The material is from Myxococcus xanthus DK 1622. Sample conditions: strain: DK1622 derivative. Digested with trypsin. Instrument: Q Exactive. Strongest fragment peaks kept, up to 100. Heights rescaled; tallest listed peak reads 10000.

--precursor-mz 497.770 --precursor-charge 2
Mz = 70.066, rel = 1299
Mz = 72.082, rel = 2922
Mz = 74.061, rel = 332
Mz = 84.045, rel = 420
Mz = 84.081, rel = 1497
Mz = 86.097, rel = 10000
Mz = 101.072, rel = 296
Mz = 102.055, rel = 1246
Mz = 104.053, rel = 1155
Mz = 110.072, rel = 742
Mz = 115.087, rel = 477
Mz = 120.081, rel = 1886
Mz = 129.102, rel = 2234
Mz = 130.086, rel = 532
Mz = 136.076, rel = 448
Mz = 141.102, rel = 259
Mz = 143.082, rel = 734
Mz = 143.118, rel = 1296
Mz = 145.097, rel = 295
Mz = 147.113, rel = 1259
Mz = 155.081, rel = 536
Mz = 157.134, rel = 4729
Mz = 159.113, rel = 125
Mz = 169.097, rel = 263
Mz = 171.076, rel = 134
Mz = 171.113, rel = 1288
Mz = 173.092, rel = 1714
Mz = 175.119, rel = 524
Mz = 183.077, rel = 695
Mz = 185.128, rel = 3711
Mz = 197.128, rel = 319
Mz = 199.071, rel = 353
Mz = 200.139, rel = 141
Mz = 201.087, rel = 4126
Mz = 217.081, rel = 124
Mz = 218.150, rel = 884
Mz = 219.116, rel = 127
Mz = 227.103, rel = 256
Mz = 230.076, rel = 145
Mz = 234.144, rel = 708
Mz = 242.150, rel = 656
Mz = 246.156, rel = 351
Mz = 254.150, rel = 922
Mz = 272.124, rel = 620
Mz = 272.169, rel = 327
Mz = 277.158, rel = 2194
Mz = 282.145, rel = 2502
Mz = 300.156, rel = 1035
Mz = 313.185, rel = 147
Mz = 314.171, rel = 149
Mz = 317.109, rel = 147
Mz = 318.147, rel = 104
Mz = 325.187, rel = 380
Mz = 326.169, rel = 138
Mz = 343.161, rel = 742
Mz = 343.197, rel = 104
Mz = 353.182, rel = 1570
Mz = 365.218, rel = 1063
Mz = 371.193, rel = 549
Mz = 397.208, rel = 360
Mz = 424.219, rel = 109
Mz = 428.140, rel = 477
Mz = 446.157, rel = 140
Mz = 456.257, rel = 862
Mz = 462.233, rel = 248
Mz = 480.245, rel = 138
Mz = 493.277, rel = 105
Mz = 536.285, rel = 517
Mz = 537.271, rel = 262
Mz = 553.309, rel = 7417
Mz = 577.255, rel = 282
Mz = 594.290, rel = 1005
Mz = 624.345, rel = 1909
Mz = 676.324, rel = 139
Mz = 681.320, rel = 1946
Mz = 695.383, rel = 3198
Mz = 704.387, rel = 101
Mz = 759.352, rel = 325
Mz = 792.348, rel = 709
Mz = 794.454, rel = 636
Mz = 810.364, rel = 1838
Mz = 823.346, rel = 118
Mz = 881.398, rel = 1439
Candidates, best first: {"EAVAAPPSPR": "99%"}
Modified residues: none | Formula: C43H71N13O14 | Intensity explained: 44% | Bonds covered: 7 of 9 | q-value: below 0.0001 | Source protein: histidine kinase (MXAN_0712, Q1DEE3) | Position in protein: 11-20 | Protein's organism: Myxococcus xanthus | Measured neutral mass: 993.525 Da
Fragment assignments: 70.066 -> imm P, 72.082 -> imm V, 84.045 -> imm E-H2O, 102.055 -> a1, 115.087 -> int(AA-CO), 141.102 -> int(AP-CO), 143.082 -> int(AA), 169.097 -> int(AP), 173.092 -> a2, 175.119 -> y1, 183.077 -> b2-H2O, 201.087 -> b2, 242.150 -> int(AVA), 272.169 -> y2, 277.158 -> y5++, 282.145 -> b3-H2O, 300.156 -> b3, 313.185 -> int(AVAA), 343.197 -> a4, 353.182 -> b4-H2O, 371.193 -> b4, 424.219 -> b5-H2O, 456.257 -> y4, 536.285 -> y5-NH3, 553.309 -> y5, 624.345 -> y6, 695.383 -> y7, 794.454 -> y8
Probably co-isolated: GIM(ox)VDSEAR [z=2] - 171.113 -> b2, 246.156 -> y2, 318.147 -> b3, 462.233 -> y4, 577.255 -> y5, 676.324 -> y6